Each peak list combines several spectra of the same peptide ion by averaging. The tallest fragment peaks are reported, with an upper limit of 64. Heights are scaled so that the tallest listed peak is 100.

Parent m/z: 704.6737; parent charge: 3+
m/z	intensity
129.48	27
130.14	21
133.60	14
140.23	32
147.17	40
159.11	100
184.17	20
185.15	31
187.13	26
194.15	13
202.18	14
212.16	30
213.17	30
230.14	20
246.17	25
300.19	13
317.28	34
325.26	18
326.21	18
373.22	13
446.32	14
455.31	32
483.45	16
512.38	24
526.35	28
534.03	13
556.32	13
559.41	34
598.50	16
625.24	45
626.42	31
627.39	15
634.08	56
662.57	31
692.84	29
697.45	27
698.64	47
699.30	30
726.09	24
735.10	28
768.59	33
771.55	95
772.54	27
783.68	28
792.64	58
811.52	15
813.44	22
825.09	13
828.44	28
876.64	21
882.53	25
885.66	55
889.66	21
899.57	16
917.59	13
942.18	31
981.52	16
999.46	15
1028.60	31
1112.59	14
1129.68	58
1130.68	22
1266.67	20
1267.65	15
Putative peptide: QTLWDAMHTEQPDLEAVK (99%)
Chemical formula: C92H142N24O31S
Bonds covered: 14 of 17
Residues the ladder does not order: Q1-T2, A6-M7, P12-D13
What each peak is:
  159.11 imm. W
  771.55 y7
  792.64 y14++
  1129.68 y10
  634.08 y11++
  885.66 y15++
  147.17 y1
  559.41 y5
  317.28 y3
  768.59 b13-H2O++
  1028.60 y9
  942.18 y16++
  213.17 b2-NH3
  212.16 b2-H2O
  828.44 b7-H2O
  735.10 y13++
  772.54 y7 iso1
  697.45 b6-H2O
  246.17 y2
  882.53 y8-NH3
  726.09 y13-H2O++
  512.38 b4-NH3
  1130.68 y10 iso1
  130.14 y1-NH3
  889.66 b15-H2O++
  876.64 y15-H2O++
  1266.67 y11
  230.14 b2
  326.21 b3-NH3
  325.26 b3-H2O
  598.50 b10-H2O++
  899.57 y8
  1267.65 y11 iso1
  202.18 a2
  446.32 y4
  1112.59 y10-NH3
  825.09 b14-H2O++
  534.03 b9-H2O++

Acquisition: Species: Zea mays. These are HCD spectra. Fragment masses are of low resolution, good to about 0.5 m/z.